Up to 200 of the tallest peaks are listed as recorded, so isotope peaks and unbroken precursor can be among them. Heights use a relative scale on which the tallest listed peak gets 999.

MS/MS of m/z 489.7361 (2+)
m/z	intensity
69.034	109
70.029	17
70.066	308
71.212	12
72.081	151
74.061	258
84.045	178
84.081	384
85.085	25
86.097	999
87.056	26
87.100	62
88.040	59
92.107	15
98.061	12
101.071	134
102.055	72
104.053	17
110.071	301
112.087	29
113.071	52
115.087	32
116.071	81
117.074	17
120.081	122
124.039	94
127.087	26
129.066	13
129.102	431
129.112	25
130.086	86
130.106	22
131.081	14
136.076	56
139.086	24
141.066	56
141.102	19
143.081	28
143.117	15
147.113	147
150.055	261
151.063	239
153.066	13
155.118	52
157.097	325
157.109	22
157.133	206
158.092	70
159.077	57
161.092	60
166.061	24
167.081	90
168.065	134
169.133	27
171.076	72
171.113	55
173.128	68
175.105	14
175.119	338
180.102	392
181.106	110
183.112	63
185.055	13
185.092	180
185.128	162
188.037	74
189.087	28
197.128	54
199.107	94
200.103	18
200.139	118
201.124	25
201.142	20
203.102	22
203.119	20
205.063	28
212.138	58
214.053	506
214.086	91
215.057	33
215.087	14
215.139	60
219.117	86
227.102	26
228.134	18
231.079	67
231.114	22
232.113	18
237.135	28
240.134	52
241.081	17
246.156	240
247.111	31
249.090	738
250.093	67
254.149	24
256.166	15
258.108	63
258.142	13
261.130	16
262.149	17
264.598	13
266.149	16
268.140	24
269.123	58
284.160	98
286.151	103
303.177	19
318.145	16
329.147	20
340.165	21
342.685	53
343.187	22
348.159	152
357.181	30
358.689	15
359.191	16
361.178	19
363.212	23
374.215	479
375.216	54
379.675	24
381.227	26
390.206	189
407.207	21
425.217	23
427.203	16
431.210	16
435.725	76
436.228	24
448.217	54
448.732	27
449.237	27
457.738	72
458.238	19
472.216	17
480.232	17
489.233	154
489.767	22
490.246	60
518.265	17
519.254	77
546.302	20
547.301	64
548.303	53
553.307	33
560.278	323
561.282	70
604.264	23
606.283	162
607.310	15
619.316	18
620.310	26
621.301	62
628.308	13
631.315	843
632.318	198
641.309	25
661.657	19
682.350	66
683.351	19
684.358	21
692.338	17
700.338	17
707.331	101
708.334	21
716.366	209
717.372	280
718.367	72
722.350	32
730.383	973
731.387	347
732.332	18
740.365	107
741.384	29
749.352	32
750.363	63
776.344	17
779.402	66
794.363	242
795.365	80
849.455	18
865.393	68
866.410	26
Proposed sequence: TM[Oxidation]VAADAQR (prob. 99%)
Formula: C38H67N13O15S; Precursor error: -2.4 ppm; Share of listed intensity explained: 35%; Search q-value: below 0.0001; Source protein: Dystrophin, isoforms A/C/F/G/H,Dystrophin-related protein 2,Utrophin,Dystrophin,Dystrophin, isoform E,Dystrophin, isoform B,Dystrophin, isoform D (MEDL_12106, A0A8S3QP07); Residues whose order the peaks leave open: T1-M2, A5-D6
Annotated peaks: 72.081 immonium V, 74.061 a1, 84.045 immonium Q-NH3, 88.040 immonium D, 101.071 immonium Q, 104.053 immonium M, 112.087 immonium R-NH3, 129.112 immonium R, 157.109 y1-H2O, 158.092 y1-NH3, 175.119 y1, 185.092 b2-CH4SO, 231.079 b2-H2O, 249.090 b2, 250.093 b2 iso1, 258.108 AAD internal, 284.160 b3-CH4SO, 286.151 y2-NH3, 303.177 y2, 318.145 M[Oxidation]VA internal, 329.147 AADA internal, 348.159 b3, 374.215 y3, 375.216 y3 iso1, 457.738 prec-CH4SO²⁺, 458.238 prec-CH4SO²⁺ iso1, 560.278 y5, 561.282 y5 iso1, 631.315 y6, 632.318 y6 iso1, 730.383 y7, 731.387 y7 iso1

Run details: The analysed material came from Mytilus edulis. Sample details: material: digestive gland mitochondria; extract: phosphoprotein enrichment; treatment: normoxic control. The digestion used trypsin. Note that the instrument was Q Exactive.